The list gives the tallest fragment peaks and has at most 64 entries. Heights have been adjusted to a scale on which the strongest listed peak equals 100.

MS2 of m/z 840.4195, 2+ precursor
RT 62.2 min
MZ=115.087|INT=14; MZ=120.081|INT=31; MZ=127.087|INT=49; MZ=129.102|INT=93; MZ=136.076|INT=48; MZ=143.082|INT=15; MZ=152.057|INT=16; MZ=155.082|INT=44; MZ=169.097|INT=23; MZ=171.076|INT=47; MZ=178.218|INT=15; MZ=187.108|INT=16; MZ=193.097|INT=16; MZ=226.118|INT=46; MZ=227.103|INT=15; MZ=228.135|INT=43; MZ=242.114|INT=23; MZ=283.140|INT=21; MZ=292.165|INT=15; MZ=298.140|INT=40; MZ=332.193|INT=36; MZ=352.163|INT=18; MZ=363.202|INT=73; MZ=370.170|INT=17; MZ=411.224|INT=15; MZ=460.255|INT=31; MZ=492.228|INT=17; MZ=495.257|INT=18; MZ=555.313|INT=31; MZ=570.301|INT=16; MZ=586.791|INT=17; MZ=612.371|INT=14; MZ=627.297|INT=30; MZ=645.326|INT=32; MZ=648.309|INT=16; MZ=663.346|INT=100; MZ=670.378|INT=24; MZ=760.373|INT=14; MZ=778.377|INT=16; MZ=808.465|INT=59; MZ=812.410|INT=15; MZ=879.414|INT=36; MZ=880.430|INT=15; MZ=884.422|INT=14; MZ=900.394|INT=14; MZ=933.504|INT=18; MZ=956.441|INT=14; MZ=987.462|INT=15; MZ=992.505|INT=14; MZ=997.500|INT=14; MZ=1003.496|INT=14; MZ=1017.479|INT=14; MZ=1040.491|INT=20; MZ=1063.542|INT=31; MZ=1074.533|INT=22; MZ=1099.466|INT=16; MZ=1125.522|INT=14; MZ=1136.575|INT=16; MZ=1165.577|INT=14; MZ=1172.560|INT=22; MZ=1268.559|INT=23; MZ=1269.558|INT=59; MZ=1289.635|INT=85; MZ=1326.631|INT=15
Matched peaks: 332.193 = y3 +KGQ, 495.257 = y4 +Y, 663.346 = y6 +PA, 778.377 = y7 +D, 879.414 = y8 +T, 992.505 = y9 +I, 1063.542 = y10 +A, 1289.635 = y12 +PE, 645.326 = y12++, 228.135 = b3 +LGG, 298.140 = internal PEA, 363.202 = internal AYK, 411.224 = internal PEAI, 460.255 = internal PAYK, 627.297 = internal PEAITD, 136.076 = Imm-Y
Shortlist: {"LGGYPEAITDPAYKGQ": "99%"}
Mods: none
Formula: C76H114N18O25
Precursor error: +2.5 ppm
Cleavages seen: 9 of 15
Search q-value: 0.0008
Species: Homo sapiens
Neutral mass: 1678.824 Da

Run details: The sample originates from Homo sapiens. Protease digestion: not performed. Fragmentation by HCD; spectra measured on Orbitrap Fusion Lumos.